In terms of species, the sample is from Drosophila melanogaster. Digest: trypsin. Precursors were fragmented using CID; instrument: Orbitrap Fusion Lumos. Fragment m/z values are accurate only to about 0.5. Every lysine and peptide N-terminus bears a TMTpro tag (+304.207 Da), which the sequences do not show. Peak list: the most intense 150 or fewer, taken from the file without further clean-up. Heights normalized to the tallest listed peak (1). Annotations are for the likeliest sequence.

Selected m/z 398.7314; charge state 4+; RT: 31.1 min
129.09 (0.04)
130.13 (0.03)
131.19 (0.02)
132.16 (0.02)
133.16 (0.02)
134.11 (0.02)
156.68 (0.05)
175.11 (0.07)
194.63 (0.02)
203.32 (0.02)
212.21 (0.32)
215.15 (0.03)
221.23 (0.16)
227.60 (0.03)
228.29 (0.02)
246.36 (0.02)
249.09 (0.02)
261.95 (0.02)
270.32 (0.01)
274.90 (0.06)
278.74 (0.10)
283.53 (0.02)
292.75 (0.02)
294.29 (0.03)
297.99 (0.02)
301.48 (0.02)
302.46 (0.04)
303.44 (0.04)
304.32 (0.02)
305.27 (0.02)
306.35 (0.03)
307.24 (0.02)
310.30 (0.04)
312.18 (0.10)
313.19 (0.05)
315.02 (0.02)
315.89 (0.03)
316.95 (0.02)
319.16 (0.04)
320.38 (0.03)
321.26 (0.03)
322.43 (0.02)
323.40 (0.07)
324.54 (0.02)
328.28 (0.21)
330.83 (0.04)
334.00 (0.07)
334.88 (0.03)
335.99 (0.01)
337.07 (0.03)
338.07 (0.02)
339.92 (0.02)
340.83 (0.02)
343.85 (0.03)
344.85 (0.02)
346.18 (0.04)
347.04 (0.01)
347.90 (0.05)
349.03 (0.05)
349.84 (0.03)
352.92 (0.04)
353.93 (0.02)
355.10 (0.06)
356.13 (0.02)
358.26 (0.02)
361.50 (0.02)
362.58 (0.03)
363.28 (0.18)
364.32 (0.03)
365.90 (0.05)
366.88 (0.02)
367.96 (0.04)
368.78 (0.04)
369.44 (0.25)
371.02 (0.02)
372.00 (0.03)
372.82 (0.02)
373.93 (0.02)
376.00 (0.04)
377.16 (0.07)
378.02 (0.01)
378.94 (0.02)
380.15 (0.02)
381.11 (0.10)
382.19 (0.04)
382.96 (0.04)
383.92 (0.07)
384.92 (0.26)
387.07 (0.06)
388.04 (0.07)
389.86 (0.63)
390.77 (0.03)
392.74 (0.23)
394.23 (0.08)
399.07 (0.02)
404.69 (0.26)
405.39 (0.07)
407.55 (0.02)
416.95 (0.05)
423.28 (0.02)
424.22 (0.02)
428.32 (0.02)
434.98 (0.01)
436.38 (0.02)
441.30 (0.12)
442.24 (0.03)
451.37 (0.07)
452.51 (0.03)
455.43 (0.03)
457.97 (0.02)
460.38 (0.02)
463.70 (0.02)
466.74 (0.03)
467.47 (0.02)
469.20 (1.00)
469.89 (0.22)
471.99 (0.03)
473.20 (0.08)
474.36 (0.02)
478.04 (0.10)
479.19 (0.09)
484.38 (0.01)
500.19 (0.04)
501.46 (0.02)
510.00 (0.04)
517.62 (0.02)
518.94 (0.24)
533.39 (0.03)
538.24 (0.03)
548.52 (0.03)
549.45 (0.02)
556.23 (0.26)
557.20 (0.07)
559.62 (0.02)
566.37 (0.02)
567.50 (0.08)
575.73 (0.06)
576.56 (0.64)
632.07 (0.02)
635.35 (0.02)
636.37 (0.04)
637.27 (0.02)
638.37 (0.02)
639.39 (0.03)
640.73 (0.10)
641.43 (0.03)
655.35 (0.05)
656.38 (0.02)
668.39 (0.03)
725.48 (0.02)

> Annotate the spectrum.
175.11 is y1+ | 221.23 is y3++ | 278.74 is y4++ | 312.18 is y2+ | 328.28 is y5++ | 369.44 is b1++ | 392.74 is y6++ | 394.23 is prec-H2O++++ | 404.69 is b2++ | 441.30 is y3+ | 442.24 is y3+ iso1 | 469.20 is b3++ | 518.94 is b4++ | 556.23 is y4+ | 557.20 is y4+ iso1 | 576.56 is b5++ | 640.73 is b6++ | 655.35 is y5+ | 656.38 is y5+ iso1

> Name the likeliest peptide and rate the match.
- KAEVDEHR [very high]

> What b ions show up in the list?
b1, b2, b3, b4, b5 and b6.

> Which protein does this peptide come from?
Pescadillo homolog (CG4364, Q9VL96), residues 551 to 558.